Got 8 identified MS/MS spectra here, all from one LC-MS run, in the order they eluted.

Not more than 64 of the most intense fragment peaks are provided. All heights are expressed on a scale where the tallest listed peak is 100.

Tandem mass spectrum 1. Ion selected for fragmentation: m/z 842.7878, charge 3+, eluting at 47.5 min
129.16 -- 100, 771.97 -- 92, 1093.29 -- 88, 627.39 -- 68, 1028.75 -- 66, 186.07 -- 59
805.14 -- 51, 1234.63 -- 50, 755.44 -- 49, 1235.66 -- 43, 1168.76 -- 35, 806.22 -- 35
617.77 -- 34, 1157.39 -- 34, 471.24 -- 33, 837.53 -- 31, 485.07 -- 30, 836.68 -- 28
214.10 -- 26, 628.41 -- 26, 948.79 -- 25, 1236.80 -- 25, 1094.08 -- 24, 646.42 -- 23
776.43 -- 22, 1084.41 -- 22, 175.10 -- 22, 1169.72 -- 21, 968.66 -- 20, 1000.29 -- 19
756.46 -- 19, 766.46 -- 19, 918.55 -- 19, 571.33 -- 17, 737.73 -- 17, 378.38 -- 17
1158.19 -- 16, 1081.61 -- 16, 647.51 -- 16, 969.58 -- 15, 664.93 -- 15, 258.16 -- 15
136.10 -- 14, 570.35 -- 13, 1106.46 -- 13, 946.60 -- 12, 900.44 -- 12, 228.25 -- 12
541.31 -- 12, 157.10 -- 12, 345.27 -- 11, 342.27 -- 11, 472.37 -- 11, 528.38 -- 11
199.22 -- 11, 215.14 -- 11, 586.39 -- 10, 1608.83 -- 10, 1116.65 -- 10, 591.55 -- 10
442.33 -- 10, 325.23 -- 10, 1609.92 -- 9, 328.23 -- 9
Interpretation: NVKEGCTVSPETISLNVKGPGLQR - 90%
Ion assignments: 175.10 is y1 | 570.35 is y5 | 627.39 is y6 | 755.44 is y7 | 378.38 is y7++ | 968.66 is y9 | 1081.61 is y10 | 541.31 is y10++ | 1168.76 is y11 | 1608.83 is y15 | 805.14 is y15++ | 948.79 is y18++ | 1000.29 is y19++ | 1028.75 is y20++ | 1093.29 is y21++ | 1157.39 is y22++ | 771.97 is y22+++ | 214.10 is b2 | 342.27 is b3 | 471.24 is b4 | 528.38 is b5 | 918.55 is b9 | 157.10 is y1-H2O | 325.23 is b3-NH3 | 900.44 is b9-H2O | 186.07 is a2 | 472.37 is b4 isotope | 628.41 is y6 isotope | 969.58 is y9 isotope | 1169.72 is y11 isotope | 1609.92 is y15 isotope

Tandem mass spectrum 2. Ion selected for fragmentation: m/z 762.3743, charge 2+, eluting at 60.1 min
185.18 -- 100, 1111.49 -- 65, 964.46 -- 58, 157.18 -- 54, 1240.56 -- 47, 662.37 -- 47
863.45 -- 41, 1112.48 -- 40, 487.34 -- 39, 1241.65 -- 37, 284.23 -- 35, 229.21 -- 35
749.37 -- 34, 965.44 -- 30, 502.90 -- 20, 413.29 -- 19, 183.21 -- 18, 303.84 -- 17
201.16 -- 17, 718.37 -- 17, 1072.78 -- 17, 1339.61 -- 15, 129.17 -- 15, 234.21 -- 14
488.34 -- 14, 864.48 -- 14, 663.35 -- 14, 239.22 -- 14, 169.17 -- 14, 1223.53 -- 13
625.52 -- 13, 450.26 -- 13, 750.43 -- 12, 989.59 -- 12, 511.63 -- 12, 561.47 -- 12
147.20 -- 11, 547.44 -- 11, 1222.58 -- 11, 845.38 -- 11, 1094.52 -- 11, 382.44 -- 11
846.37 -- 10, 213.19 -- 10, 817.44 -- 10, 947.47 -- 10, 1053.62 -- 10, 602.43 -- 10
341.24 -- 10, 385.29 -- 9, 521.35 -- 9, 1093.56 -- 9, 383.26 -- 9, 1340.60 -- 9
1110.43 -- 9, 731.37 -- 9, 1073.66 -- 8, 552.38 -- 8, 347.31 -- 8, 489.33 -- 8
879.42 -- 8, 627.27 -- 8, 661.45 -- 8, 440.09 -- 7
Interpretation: ALVEFTNSPDCLSK - 90%
Ion assignments: 147.20 is y1 | 234.21 is y2 | 347.31 is y3 | 450.26 is y4 | 662.37 is y6 | 749.37 is y7 | 863.45 is y8 | 964.46 is y9 | 1111.49 is y10 | 1240.56 is y11 | 1339.61 is y12 | 185.18 is b2 | 284.23 is b3 | 413.29 is b4 | 661.45 is b6 | 129.17 is y1-H2O | 731.37 is y7-H2O | 947.47 is y9-NH3 | 1093.56 is y10-H2O | 1094.52 is y10-NH3 | 1222.58 is y11-H2O | 1223.53 is y11-NH3 | 157.18 is a2 | 385.29 is a4 | 845.38 is y8-H2O or b8-NH3 | 663.35 is y6 isotope | 750.43 is y7 isotope | 864.48 is y8 isotope | 965.44 is y9 isotope | 1112.48 is y10 isotope | 1241.65 is y11 isotope | 1340.60 is y12 isotope

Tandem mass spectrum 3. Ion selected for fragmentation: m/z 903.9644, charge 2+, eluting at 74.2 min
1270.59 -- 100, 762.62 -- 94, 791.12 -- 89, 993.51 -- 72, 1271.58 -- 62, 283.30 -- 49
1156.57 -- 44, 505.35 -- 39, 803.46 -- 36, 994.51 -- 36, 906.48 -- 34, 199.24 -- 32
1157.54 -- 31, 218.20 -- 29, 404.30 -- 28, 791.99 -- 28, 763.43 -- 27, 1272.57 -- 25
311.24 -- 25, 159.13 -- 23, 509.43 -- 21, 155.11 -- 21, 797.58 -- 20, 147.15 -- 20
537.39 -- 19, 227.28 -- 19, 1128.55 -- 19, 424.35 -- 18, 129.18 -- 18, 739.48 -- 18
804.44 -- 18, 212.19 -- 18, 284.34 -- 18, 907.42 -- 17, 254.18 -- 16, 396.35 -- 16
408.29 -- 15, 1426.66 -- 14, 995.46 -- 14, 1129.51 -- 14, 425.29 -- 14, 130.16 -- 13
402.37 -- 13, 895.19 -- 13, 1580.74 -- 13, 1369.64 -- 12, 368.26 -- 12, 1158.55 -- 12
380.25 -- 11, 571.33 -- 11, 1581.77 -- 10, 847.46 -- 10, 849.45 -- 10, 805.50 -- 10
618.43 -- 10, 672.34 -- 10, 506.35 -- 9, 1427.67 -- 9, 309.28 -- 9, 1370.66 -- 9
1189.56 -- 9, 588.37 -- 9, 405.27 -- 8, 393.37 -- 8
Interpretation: LLGPGVNYSGCQITWAK - 90%
Ion assignments: 147.15 is y1 | 218.20 is y2 | 404.30 is y3 | 505.35 is y4 | 618.43 is y5 | 849.45 is y7 | 906.48 is y8 | 993.51 is y9 | 1156.57 is y10 | 1270.59 is y11 | 1369.64 is y12 | 1426.66 is y13 | 762.62 is y14++ | 1580.74 is y15 | 791.12 is y15++ | 847.46 is y16++ | 227.28 is b2 | 537.39 is b6 | 1189.56 is b12 | 129.18 is y1-H2O | 199.24 is a2 | 509.43 is a6 | 895.19 is p-H2O++ | 159.13 is imm W | 405.27 is y3 isotope | 506.35 is y4 isotope | 907.42 is y8 isotope | 994.51 is y9 isotope | 1157.54 is y10 isotope | 1271.58 is y11 isotope | 1370.66 is y12 isotope | 1427.67 is y13 isotope | 1581.77 is y15 isotope

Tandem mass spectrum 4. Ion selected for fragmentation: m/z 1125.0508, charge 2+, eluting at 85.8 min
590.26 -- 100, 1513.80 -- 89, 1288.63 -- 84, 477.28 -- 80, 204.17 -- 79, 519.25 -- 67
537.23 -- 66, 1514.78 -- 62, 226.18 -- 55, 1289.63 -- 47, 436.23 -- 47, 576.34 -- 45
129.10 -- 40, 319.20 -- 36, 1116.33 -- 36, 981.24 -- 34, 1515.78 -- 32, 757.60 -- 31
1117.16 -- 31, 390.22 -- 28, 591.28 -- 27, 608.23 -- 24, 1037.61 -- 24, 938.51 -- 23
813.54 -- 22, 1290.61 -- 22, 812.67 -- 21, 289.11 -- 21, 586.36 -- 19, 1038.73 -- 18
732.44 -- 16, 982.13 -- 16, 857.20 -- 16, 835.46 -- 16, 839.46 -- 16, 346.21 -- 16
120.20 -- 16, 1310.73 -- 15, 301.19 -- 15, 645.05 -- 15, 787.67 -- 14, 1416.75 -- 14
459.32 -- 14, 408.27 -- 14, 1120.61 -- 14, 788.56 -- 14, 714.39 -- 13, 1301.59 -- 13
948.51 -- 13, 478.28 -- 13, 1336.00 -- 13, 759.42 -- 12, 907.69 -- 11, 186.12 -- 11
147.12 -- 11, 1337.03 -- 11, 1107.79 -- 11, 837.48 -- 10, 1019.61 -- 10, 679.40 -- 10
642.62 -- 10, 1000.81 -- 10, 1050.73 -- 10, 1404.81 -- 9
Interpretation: [+42.0106]-MDFTAQPKPATALCGVVSADGK - 90%
Ion assignments: 147.12 is y1 | 204.17 is y2 | 319.20 is y3 | 390.22 is y4 | 477.28 is y5 | 576.34 is y6 | 732.44 is y8 | 835.46 is y9 | 948.51 is y10 | 1019.61 is y11 | 1120.61 is y12 | 1288.63 is y14 | 645.05 is y14++ | 1416.75 is y15 | 1513.80 is y16 | 757.60 is y16++ | 857.20 is y18++ | 907.69 is y19++ | 981.24 is y20++ | 289.11 is b2 | 436.23 is b3 | 537.23 is b4 | 608.23 is b5 | 1301.59 is b12 | 759.42 is b14++ | 837.48 is b16++ | 129.10 is y1-H2O | 186.12 is y2-H2O | 301.19 is y3-H2O | 459.32 is y5-H2O | 714.39 is y8-H2O | 519.25 is b4-H2O | 590.26 is b5-H2O | 408.27 is a3 | 1116.33 is p-H2O++ | 120.20 is imm F | 478.28 is y5 isotope | 591.28 is b5-H2O isotope | 1289.63 is y14 isotope | 1514.78 is y16 isotope

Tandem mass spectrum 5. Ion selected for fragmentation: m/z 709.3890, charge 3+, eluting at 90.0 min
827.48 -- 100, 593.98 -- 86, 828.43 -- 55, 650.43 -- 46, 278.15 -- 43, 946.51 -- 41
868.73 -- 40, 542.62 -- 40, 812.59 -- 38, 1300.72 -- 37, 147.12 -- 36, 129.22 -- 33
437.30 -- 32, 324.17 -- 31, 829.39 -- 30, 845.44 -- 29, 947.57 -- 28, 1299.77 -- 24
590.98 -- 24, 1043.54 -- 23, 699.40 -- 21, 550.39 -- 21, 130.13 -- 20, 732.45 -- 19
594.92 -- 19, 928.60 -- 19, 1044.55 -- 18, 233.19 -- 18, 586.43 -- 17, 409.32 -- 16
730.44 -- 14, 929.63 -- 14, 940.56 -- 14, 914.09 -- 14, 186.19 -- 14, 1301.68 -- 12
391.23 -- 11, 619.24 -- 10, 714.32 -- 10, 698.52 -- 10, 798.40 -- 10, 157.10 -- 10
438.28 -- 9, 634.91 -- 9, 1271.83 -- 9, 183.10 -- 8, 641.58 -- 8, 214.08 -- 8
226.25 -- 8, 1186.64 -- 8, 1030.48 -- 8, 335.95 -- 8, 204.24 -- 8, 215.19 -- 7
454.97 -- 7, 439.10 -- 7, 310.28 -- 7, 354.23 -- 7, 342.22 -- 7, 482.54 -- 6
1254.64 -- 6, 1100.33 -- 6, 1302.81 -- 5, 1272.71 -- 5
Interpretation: GRLYELLTHCIPPEIIMK - 90%
Ion assignments: 147.12 is y1 | 278.15 is y2 | 391.23 is y3 | 730.44 is y6 | 827.48 is y7 | 940.56 is y8 | 1043.54 is y9 | 590.98 is y10++ | 214.08 is b2 | 619.24 is b5 | 732.45 is b6 | 845.44 is b7 | 946.51 is b8 | 542.62 is b9++ | 1186.64 is b10 | 593.98 is b10++ | 1299.77 is b11 | 650.43 is b11++ | 868.73 is b15++ | 714.32 is b6-H2O | 928.60 is b8-H2O | 186.19 is a2 | 641.58 is y11++ or b11-H2O++ | 828.43 is y7 isotope | 947.57 is b8 isotope | 1044.55 is y9 isotope

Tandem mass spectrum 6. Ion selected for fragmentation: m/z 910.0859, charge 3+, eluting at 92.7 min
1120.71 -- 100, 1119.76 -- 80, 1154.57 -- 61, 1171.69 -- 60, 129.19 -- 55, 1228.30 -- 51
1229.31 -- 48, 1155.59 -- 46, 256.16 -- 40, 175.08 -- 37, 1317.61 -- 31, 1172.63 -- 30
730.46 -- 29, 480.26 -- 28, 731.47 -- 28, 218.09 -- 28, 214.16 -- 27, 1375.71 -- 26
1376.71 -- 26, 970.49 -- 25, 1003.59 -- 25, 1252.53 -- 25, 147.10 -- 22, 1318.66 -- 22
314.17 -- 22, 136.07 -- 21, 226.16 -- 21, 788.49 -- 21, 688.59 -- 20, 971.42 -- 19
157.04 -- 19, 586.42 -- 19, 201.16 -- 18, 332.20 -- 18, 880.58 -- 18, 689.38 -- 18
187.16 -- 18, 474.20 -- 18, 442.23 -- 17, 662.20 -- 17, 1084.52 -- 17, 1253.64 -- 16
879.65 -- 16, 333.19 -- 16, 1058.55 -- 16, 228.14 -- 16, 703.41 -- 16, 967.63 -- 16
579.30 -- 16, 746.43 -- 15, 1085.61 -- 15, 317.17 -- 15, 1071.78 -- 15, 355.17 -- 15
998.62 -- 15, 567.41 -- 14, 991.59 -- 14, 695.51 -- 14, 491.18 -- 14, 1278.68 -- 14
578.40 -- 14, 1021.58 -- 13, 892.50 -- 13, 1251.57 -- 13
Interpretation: SSVNCPFSSQDMKYPSPFFVFGEK - 90%
Ion assignments: 147.10 is y1 | 333.19 is y3 | 480.26 is y4 | 579.30 is y5 | 970.49 is y8 | 1154.57 is y10 | 1317.61 is y11 | 1119.76 is y19++ | 1228.30 is y21++ | 175.08 is b2 | 491.18 is b5 | 157.04 is b2-H2O | 256.16 is b3-H2O | 474.20 is b5-NH3 | 136.07 is imm Y | 971.42 is y8 isotope | 1155.59 is y10 isotope | 1318.66 is y11 isotope

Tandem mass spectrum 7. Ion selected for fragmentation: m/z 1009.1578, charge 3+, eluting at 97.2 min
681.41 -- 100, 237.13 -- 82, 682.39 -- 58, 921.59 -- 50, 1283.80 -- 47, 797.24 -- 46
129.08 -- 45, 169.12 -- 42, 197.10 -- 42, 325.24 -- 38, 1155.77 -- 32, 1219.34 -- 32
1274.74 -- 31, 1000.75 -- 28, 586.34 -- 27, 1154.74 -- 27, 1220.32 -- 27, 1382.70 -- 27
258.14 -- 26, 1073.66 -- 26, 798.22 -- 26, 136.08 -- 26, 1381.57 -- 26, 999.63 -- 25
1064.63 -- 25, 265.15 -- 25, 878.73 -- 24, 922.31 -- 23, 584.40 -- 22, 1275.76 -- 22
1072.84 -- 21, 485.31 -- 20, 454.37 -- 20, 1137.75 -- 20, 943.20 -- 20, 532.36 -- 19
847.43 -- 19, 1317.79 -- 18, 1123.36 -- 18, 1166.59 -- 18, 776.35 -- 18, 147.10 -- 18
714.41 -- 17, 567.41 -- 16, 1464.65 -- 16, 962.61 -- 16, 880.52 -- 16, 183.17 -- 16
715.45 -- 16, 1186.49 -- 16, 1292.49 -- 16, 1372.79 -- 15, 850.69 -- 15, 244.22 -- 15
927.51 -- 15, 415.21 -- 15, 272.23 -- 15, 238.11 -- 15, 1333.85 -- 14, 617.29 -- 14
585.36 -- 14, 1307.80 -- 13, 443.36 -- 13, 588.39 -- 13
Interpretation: TYPVQEYFLEDCIQMTHFVPPPKDK - 90%
Ion assignments: 147.10 is y1 | 584.40 is y5 | 681.41 is y6 | 927.51 is y8 | 1064.63 is y9 | 878.73 is y15++ | 586.34 is y15+++ | 943.20 is y16++ | 999.63 is y17++ | 1072.84 is y18++ | 1154.74 is y19++ | 1219.34 is y20++ | 1381.57 is y23++ | 265.15 is b2 | 1382.70 is b23++ | 129.08 is y1-H2O | 567.41 is y5-NH3 | 443.36 is b4-H2O | 237.13 is a2 | 244.22 is y4++ or y2-H2O | 1123.36 is b18++ or b9-H2O | 136.08 is imm Y | 682.39 is y6 isotope

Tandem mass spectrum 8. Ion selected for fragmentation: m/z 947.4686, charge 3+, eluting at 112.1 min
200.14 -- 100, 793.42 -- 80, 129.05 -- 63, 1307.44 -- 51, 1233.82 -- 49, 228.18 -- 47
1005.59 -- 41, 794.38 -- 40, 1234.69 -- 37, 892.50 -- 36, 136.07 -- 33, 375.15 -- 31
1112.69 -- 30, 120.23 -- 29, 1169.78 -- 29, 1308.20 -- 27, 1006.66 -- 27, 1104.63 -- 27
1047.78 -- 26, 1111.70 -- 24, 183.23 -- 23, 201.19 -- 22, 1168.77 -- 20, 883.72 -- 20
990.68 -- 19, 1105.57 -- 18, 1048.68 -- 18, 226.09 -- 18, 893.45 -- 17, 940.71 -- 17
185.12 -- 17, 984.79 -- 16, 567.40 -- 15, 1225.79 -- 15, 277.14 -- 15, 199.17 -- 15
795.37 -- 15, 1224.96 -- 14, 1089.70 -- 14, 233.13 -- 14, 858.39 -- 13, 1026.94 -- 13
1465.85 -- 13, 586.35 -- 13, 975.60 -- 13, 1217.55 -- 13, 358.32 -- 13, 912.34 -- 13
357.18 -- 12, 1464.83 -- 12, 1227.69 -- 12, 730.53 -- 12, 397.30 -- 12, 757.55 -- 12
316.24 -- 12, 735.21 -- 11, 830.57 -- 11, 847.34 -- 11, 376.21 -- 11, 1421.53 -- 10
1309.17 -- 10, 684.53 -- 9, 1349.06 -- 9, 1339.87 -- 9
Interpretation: NLFEDQNTLTSICEKVIVPNMEFR - 90%
Ion assignments: 793.42 is y6 | 397.30 is y6++ | 892.50 is y7 | 1005.59 is y8 | 1104.63 is y9 | 1464.83 is y12 | 883.72 is y15++ | 990.68 is y17++ | 1047.78 is y18++ | 1111.70 is y19++ | 1233.82 is y21++ | 1307.44 is y22++ | 228.18 is b2 | 375.15 is b3 | 357.18 is b3-H2O | 358.32 is b3-NH3 | 200.14 is a2 | 120.23 is imm F | 376.21 is b3 isotope | 794.38 is y6 isotope | 893.45 is y7 isotope | 1006.66 is y8 isotope | 1105.57 is y9 isotope | 1465.85 is y12 isotope

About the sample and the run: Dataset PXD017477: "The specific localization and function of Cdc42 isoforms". Material from Homo sapiens was analysed. Experimental condition: strain: HEK; material: cell lysate; extract: GFP-Trap immunoprecipitation, on-bead trypsin/LysC digest; time: 2 days after transfection. Enzyme used for proteolysis: trypsin. Mass spectrometer Orbitrap Fusion, fragmentation HCD. Expect fragment mass errors of up to 0.5 m/z.